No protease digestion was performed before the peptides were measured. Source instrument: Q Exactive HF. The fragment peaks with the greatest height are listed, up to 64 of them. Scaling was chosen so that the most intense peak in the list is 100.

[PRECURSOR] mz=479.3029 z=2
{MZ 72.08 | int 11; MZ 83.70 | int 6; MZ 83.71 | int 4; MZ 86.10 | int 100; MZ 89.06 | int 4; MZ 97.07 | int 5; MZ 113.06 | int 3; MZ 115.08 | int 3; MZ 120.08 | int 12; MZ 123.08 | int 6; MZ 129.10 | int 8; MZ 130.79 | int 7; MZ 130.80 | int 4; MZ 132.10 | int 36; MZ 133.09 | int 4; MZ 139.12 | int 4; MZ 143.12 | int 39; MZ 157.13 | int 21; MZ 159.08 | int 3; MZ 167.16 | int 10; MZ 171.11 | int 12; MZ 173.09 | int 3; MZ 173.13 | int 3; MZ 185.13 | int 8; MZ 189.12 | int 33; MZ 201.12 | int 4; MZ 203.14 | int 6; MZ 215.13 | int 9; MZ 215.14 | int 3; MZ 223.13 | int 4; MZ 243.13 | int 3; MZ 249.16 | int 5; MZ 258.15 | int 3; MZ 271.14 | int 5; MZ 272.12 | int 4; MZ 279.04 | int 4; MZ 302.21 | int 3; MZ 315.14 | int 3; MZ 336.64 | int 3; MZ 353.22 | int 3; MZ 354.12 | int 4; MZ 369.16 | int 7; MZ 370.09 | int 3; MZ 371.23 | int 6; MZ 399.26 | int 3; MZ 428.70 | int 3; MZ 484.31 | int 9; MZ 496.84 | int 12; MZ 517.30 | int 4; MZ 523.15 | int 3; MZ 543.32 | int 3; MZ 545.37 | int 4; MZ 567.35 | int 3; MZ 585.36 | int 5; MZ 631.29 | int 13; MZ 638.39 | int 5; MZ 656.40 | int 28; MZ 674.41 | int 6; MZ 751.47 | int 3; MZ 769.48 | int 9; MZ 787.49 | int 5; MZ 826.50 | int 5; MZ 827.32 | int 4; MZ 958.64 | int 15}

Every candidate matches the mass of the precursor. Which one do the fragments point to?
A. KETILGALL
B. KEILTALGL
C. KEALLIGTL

Candidate B. b and y ion matches: 4 for A, 10 for B and 3 for C.

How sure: 99%
Fragment ions:
- L/I immonium, 86.10
- y1+, 132.10
- internal AL-CO, 157.13
- y2-H2O+, 171.11
- internal TA, 173.09
- internal AL, 185.13
- y2+, 189.12
- internal LT, 215.14
- internal EI, 243.13
- b2+, 258.15
- y3+, 302.21
- b3-H2O+, 353.22
- b3+, 371.23
- internal ILTA, 399.26
- b4+, 484.31
- b5-H2O+, 567.35
- b5+, 585.36
- b6-H2O+, 638.39
- b6+, 656.40
- b7-H2O+, 751.47
- b7+, 769.48
- b8+, 826.50